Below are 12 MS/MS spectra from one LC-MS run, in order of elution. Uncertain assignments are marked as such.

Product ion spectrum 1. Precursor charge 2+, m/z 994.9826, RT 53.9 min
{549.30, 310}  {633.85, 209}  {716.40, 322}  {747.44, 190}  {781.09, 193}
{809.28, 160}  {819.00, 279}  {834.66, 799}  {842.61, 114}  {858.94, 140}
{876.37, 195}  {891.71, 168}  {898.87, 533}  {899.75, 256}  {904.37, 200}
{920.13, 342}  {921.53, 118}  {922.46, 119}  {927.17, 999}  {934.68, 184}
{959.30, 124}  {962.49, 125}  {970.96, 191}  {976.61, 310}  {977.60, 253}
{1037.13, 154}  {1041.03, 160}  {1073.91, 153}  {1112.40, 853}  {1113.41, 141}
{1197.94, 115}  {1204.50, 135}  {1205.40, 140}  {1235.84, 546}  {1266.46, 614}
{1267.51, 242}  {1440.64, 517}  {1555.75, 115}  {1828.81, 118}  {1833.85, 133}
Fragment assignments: nothing assigned
Possible identities: unidentified

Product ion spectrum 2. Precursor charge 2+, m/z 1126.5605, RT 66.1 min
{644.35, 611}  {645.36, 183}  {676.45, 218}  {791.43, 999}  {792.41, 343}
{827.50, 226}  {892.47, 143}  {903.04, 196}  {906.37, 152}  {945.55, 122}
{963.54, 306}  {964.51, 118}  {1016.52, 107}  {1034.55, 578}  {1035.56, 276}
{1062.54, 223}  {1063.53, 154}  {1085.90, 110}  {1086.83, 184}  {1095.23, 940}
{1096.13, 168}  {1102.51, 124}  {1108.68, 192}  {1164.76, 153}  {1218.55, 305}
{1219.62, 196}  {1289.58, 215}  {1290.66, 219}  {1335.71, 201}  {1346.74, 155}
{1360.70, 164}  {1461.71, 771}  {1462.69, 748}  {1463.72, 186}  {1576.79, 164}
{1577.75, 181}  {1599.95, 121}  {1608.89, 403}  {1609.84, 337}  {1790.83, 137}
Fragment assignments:
mz,ion
644.35,y6
906.37,y8
1062.54,y10
1218.55,y12
1289.58,y13
1360.70,y14
1461.71,y15
1576.79,y16
676.45,b5
791.43,b6
892.47,b7
963.54,b8
1034.55,b9
1346.74,b13
1608.89,b15
1102.51,y11-NH3
945.55,b8-H2O
1016.52,b9-H2O
792.41,b6 iso1
964.51,b8 iso1
1035.56,b9 iso1
1063.53,y10 iso1
1219.62,y12 iso1
1290.66,y13 iso1
1462.69,y15 iso1
1577.75,y16 iso1
1609.84,b15 iso1
Possible identities:
#1 [TMTpro]-GTGGVDTAAVGGVFDVSN[Ammonia-loss]ADR: 35%
#2 anything else: 65%

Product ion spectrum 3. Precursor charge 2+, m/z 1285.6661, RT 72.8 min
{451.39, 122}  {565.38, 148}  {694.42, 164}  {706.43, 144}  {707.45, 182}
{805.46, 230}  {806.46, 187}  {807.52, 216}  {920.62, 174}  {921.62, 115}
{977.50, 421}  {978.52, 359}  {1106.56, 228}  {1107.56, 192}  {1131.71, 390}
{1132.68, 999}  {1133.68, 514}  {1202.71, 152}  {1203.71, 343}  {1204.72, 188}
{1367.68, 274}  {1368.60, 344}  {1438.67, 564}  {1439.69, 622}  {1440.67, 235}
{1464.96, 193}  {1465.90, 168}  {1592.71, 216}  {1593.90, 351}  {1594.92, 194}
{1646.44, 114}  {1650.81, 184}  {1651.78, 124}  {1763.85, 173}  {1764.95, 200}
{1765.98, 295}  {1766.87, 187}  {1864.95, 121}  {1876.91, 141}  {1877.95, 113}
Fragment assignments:
mz,ion
451.39,y1
565.38,y2
694.42,y3
807.52,y4
920.62,y5
1132.68,y7
1203.71,y8
1464.96,y11
1593.90,y12
1765.98,y14
1864.95,y15
706.43,b4
805.46,b5
977.50,b7
1106.56,b8
1367.68,b11
1438.67,b12
1650.81,b14
1763.85,b15
1876.91,b16
1202.71,b10-H2O
921.62,y5 iso1
1107.56,b8 iso1
1133.68,y7 iso1
1204.72,y8 iso1
1439.69,b12 iso1
1465.90,y11 iso1
1594.92,y12 iso1
1651.78,b14 iso1
1764.95,b15 iso1
1766.87,y14 iso1
1877.95,b16 iso1
Possible identities:
#1 [TMTpro]-DATNVGDEGGFAPN[Deamidated]ILENK[TMTpro]: 95%
Precursor error: +0.8 ppm | Explained intensity: 80% | Bond coverage: 11 of 18 | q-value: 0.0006 | Protein: Alpha-enolase (ENO1, P06733)

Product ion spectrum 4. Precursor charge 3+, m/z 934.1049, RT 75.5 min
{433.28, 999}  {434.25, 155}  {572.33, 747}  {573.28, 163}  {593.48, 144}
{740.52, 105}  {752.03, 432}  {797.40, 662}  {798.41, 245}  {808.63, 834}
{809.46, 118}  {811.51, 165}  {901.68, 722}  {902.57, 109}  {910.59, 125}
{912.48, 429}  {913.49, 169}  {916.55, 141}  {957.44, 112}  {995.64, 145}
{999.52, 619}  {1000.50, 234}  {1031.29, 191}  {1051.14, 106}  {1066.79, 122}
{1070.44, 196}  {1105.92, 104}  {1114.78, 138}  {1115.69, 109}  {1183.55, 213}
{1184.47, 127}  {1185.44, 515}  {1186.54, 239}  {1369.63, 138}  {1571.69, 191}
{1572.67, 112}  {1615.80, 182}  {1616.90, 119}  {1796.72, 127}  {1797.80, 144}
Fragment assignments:
mz,ion
572.33,y5
797.40,y7
912.48,y8
999.52,y9
1185.44,y10
593.48,y10²⁺
433.28,b1
752.03,b11²⁺
1615.80,b12
808.63,b12²⁺
901.68,b13²⁺
1051.14,b16²⁺
811.51,b5-H2O
434.25,b1 iso1
573.28,y5 iso1
798.41,y7 iso1
913.49,y8 iso1
1000.50,y9 iso1
1186.54,y10 iso1
1616.90,b12 iso1
Possible identities:
#1 [TMTpro]-QPPDSGPMC[Carbamidomethyl]DLLWSDPQPQN[Deamidated]GR: 85%
#2 [TMTpro]-QPPDSGPMC[Carbamidomethyl]DLLWSDPQPQ[Deamidated]NGR: 5%
The doubt is over which residue is modified.
Precursor error: +0.4 ppm | Explained intensity: 74% | Bond coverage: 8 of 21 | Protein: Serine/threonine-protein phosphatase 5 (PPP5C, P53041)

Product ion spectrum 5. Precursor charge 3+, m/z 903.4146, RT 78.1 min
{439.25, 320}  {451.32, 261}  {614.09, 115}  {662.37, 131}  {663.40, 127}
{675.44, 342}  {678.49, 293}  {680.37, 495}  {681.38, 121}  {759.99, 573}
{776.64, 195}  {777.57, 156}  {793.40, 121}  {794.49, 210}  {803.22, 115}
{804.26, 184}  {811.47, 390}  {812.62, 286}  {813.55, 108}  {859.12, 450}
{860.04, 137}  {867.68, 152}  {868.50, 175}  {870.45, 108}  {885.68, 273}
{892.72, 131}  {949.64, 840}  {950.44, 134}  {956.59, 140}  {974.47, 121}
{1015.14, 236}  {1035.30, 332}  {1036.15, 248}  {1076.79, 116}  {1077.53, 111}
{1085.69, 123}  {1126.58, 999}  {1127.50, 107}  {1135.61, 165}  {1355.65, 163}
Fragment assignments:
mz,ion
451.32,y1
680.37,y3
811.47,y4
974.47,y5
870.45,y11²⁺
868.50,b4
1355.65,b8
678.49,b8²⁺
759.99,b9²⁺
949.64,b12²⁺
1015.14,b13²⁺
662.37,y3-H2O
793.40,y4-H2O
956.59,y5-H2O
859.12,b11-H2O²⁺
794.49,b10-H2O²⁺ or y4-NH3
681.38,y3 iso1
Possible identities:
#1 [TMTpro]-WDFDTQEEYSEYMNN[Deamidated]K[TMTpro]: 70%
#2 [TMTpro]-WDFDTQEEYSEYMN[Deamidated]NK[TMTpro]: 20%
The doubt is over which residue is modified.
Protein: Protein Red (IK, Q13123)

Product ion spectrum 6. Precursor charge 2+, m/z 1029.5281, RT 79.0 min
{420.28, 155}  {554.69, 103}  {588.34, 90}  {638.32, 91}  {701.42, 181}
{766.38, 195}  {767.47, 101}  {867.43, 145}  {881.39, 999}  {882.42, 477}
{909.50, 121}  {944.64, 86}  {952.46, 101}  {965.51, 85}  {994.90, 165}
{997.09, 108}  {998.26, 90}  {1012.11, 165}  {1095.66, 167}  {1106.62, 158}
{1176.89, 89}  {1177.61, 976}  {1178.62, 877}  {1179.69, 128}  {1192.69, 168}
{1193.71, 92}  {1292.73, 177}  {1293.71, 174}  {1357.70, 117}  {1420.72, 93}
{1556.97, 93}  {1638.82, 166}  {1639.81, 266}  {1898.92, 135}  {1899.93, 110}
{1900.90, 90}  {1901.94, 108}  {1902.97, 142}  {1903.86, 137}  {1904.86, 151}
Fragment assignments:
mz,ion
588.34,y6
701.42,y7
1106.62,y10
1177.61,y11
1292.73,y12
1420.72,y13
1638.82,y15
420.28,b1
638.32,b3
766.38,b4
881.39,b5
952.46,b6
1357.70,b9
767.47,b4 iso1
882.42,b5 iso1
1178.62,y11 iso1
1293.71,y12 iso1
Possible identities:
#1 [TMTpro]-DAFQN[Deamidated]AYLELGGLGER: 90%
Precursor error: +1.3 ppm | Explained intensity: 64% | Bond coverage: 7 of 15 | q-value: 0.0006 | Protein: Sodium/potassium-transporting ATPase subunit alpha-1 (ATP1A1, P05023)

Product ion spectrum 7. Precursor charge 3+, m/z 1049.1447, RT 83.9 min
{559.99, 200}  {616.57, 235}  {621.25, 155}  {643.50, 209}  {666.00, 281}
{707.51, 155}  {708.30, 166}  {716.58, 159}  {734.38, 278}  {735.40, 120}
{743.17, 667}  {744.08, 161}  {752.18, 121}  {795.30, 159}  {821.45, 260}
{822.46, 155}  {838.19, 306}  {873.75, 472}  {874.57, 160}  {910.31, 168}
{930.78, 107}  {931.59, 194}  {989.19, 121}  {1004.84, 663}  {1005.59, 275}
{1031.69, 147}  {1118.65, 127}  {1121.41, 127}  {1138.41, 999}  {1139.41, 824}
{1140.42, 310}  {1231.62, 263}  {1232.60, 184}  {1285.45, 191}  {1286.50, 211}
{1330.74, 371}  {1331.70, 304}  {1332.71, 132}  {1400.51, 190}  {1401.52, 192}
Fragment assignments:
mz,ion
621.25,y5
708.30,y6
795.30,y7
910.31,y8
1138.41,y10
1285.45,y11
643.50,y11²⁺
1400.51,y12
734.38,b4
821.45,b5
1231.62,b9
1330.74,b10
666.00,b10²⁺
838.19,b14²⁺
873.75,b15²⁺
1004.84,b17²⁺
1121.41,y10-NH3
1118.65,b8 or b19²⁺
735.40,b4 iso1
1139.41,y10 iso1
1232.60,b9 iso1
1331.70,b10 iso1
1401.52,y12 iso1
Possible identities:
#1 [TMTpro]-GVC[Carbamidomethyl]ISPEAIVTADGADFPMDSSN[Deamidated]GNC[Carbamidomethyl]R: 70%
#2 [TMTpro]-GVC[Carbamidomethyl]ISPEAIVTADGADFPMDSSNGN[Deamidated]C[Carbamidomethyl]R: 20%
The doubt is over which residue is modified.
Protein: Secreted frizzled-related protein 3 (FRZB, Q92765)

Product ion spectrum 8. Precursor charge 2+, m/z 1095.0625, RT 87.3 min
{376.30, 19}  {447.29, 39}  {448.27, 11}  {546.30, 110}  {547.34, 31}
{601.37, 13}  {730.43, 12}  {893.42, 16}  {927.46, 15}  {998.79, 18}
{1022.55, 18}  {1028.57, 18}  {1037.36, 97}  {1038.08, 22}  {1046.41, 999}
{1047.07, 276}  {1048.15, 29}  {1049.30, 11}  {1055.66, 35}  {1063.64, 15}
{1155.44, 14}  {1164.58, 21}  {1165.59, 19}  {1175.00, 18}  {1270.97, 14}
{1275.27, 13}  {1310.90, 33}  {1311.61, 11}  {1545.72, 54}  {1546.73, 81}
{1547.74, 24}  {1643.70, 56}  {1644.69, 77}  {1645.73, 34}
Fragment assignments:
mz,ion
601.37,y5
730.43,y6
893.42,y7
1164.58,y10
1546.73,y14
1643.70,y15
447.29,b2
546.30,b3
1545.72,y15-H3PO4
1644.69,y16-H3PO4
927.46,b8-H3PO4
1028.57,b9-H3PO4
1046.41,parent-H3PO4²⁺
448.27,b2 iso1
547.34,b3 iso1
1547.74,y14 iso1
1645.73,y16-H3PO4 iso1
Possible identities:
#1 [TMTpro]-AAVPS[Phospho]GASTGIYEALELR: 55%
#2 [TMTpro]-AAVPSGAS[Phospho]TGIYEALELR: 40%
The doubt is over which residue is modified.

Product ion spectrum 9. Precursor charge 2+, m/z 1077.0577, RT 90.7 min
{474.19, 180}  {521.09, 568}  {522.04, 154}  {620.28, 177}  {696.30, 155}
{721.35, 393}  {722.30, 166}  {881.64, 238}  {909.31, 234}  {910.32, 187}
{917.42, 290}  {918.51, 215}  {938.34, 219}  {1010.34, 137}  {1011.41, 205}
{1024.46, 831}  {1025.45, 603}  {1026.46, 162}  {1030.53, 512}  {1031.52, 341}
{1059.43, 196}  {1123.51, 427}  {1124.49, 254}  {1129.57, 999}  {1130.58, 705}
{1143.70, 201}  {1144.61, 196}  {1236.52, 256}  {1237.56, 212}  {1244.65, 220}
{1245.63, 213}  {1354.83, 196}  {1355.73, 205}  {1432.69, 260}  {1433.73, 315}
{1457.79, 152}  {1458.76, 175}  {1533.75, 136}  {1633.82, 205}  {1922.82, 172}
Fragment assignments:
mz,ion
474.19,y4
696.30,y6
1024.46,y10
1123.51,y11
1236.52,y12
1432.69,y14
1533.75,y15
620.28,b3
721.35,b4
917.42,b6
1030.53,b7
1129.57,b8
1457.79,b12
722.30,b4 iso1
918.51,b6 iso1
1025.45,y10 iso1
1031.52,b7 iso1
1124.49,y11 iso1
1130.58,b8 iso1
1237.56,y12 iso1
Possible identities:
#1 [TMTpro]-GEETPVIVGSALC[Trioxidation]ALEGR: 35%
#2 anything else: 65%

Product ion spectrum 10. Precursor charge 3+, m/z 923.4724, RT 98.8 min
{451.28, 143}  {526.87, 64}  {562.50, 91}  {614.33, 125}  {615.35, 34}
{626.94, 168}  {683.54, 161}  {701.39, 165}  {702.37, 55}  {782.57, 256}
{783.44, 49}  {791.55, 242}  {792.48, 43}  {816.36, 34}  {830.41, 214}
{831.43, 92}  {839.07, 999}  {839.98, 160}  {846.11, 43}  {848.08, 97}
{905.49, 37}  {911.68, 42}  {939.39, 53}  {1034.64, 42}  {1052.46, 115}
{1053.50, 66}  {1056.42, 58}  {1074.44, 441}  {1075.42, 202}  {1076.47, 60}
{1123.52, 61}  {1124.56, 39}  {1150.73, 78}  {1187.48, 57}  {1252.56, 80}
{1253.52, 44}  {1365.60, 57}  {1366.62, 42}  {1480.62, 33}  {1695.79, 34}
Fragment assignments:
mz,ion
451.28,y1
614.33,y2
701.39,y3
830.41,y4
1074.44,y6
1187.48,y7
939.39,b6
1052.46,b7
1123.52,b8
562.50,b8²⁺
1252.56,b9
626.94,b9²⁺
1365.60,b10
683.54,b10²⁺
1480.62,b11
791.55,b12²⁺
848.08,b13²⁺
905.49,b14²⁺
1056.42,y6-H2O
782.57,b12-H2O²⁺
839.07,b13-H2O²⁺
615.35,y2 iso1
831.43,y4 iso1
1053.50,b7 iso1
1075.42,y6 iso1
1124.56,b8 iso1
1253.52,b9 iso1
1366.62,b10 iso1
Possible identities:
#1 [TMTpro]-TAFDEAIAELDTLN[Deamidated]EESYK[TMTpro]: 98%
Precursor error: +0.6 ppm | Explained intensity: 86% | Bond coverage: 13 of 18 | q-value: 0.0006 | Protein: 14-3-3 protein beta/alpha (YWHAB, P31946)

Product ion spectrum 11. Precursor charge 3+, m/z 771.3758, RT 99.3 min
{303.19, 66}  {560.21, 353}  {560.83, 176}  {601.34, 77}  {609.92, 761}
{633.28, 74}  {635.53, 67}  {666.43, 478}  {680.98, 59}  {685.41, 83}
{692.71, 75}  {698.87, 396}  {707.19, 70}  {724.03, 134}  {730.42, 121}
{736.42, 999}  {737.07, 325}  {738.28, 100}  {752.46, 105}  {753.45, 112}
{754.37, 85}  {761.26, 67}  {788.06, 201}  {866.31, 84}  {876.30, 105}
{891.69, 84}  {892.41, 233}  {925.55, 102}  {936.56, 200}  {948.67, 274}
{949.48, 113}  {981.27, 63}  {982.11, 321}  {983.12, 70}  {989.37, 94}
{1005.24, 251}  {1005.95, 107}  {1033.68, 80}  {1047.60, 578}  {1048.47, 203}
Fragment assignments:
mz,ion
866.31,y8
981.27,y9
609.92,b10²⁺
666.43,b11²⁺
724.03,b12²⁺
752.46,b13²⁺
788.06,b14²⁺
925.55,b16²⁺
982.11,b17²⁺
1047.60,b18²⁺
680.98,y13-H2O²⁺
Possible identities:
#1 [TMTpro]-AEGSDVANAVLDGADC[Carbamidomethyl]IMLS: 60%
#2 anything else: 40%

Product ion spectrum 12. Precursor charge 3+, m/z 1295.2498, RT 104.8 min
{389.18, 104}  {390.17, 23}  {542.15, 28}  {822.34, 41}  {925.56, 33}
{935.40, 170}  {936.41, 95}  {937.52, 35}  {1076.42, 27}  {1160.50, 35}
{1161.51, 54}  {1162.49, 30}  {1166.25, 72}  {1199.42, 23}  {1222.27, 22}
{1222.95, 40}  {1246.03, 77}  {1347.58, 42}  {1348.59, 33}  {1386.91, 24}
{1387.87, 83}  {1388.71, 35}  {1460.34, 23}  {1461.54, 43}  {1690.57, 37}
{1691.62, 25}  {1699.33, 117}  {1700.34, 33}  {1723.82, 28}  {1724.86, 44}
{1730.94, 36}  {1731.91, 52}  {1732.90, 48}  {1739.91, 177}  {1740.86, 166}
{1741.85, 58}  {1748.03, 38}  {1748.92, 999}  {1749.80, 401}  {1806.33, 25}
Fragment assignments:
mz,ion
389.18,y4
822.34,b4
935.40,b5
1161.51,b7
1347.58,b8
1461.54,b9
1723.82,b11
390.17,y4 iso1
936.41,b5 iso1
1162.49,b7 iso1
1348.59,b8 iso1
Possible identities:
#1 [TMTpro]-C[Carbamidomethyl]VEELPEWNFDGSSTLQSEGSNSDM[Oxidation]YLVPAAM: 40%
#2 [TMTpro]-C[Carbamidomethyl]VEELPEWNFDGSSTLQSEGSNSDMYLVPAAM[Oxidation]: 15%
#3 [TMTpro]-C[Carbamidomethyl]VEELPEWNFDGSSTLQSEGSNSDMYLVP[Oxidation]AAM: 5%
#4 anything else: 40%
The doubt is over which residue is modified.

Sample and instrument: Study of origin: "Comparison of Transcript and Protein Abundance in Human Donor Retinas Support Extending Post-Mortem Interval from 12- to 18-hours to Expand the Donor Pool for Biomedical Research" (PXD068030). In terms of species, the sample is from Homo sapiens. The sample: material: retina (macular punch inferior to fovea); mixed in multiplex: post-mortem interval 12 h and 18 h, 7 donors; fraction: high pH fraction 21% acetonitrile. Proteolysis: trypsin. Peptides were fragmented with CID and the spectra were recorded on Orbitrap Eclipse. Expect fragment mass errors of up to 0.5 m/z.